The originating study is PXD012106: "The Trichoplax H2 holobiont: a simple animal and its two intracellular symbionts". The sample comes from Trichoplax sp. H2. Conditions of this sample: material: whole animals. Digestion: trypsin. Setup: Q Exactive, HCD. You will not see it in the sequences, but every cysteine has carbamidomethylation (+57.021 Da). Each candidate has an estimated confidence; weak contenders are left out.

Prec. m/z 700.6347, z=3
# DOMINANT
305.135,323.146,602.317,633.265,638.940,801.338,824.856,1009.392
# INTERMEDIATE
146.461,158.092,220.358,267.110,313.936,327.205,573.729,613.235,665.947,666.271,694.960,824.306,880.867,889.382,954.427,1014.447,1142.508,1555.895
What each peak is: y7+ 824.31, y9+ 1009.39, y10++ 573.73, y12++ 666.27, y15++ 824.86, y16++ 889.38, y17+++ 638.94, b3+ 323.15, y5-NH3++ 267.11, y16-NH3++ 880.87, b3-H2O+ 305.14, a2+ 158.09, precursor-NH3+++ 694.96
Top hit: NAHEGLFANHGQNCCAGSR (prob. 0.90)
Modified residues: only the fixed ones
Bonds covered: 7 of 18
Observed mass: 2098.882 Da
Residues whose order the peaks leave open: N1-A2, G5-F7, A8-N9, G11-Q12, N13-R19